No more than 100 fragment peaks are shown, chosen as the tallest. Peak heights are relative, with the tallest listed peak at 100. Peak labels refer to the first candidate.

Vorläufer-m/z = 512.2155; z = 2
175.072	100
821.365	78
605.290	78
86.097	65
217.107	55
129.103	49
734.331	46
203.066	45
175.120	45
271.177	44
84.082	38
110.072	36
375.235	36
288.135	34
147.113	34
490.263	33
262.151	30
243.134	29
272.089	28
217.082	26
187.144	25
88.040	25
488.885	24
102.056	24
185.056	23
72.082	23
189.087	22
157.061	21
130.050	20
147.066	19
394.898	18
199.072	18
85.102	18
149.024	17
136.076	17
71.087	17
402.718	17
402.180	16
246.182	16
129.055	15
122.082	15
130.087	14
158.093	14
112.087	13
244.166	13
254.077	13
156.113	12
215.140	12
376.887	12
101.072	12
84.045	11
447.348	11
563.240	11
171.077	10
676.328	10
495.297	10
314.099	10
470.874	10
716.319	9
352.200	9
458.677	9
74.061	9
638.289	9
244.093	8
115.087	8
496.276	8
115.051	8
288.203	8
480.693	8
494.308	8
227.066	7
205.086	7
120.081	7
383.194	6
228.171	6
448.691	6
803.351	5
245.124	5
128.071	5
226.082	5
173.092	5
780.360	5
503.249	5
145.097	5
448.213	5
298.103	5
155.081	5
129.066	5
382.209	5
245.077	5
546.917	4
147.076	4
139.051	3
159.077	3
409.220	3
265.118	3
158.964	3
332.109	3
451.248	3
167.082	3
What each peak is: imm(E-H2O) at 84.045, imm(L/I) at 86.097, a1 at 88.040, imm(E) at 102.056, imm(R-NH3) at 112.087, y1-NH3 at 158.093, a2 at 175.072, y1 at 175.120, b2-H2O at 185.056, b2 at 203.066, y2-NH3 at 245.124, y2 at 262.151, b3-H2O at 272.089, int(SED-H2O) at 314.099, int(SED) at 332.109, y3 at 375.235, y7-H2O(2+) at 402.180, y4 at 490.263, y5 at 605.290, y6-H2O at 716.319, y6 at 734.331, y7-H2O at 803.351, y7 at 821.365
Peptide: DSSEDDISR
Chance of being right: 99%
Other candidates: nothing close
Molecular formula: C38H62N12O21; Theoretical neutral mass: 1022.4152 Da; Error: +1.2 ppm; Matched intensity: 42%; Bonds covered: 7 of 8; Protein match: ORC ubiquitin ligase 1 (OBI1, Q5W0B1); Location: 441-449; Species: Homo sapiens; Residues the ladder does not order: D1-S2

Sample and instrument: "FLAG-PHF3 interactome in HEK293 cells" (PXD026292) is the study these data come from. Sample organism: Homo sapiens. Anti-FLAG M2 immunoprecipitation from transfected HEK293T lysates, glycine elution, reduction/alkylation, trypsin digest, C18 StageTip desalting; nanoLC (PepMap C18, 120 min gradient) on Q Exactive, data-dependent top-12 MS/MS. Recorded for this sample: strain: HEK293T; material: cells (anti-FLAG immunoprecipitate); treatment: empty vector control; time: 48 h after transfection; extract: glycine eluate, trypsin digest. The proteins underwent trypsin digestion. Peptides were fragmented with HCD and the spectra were recorded on Q Exactive.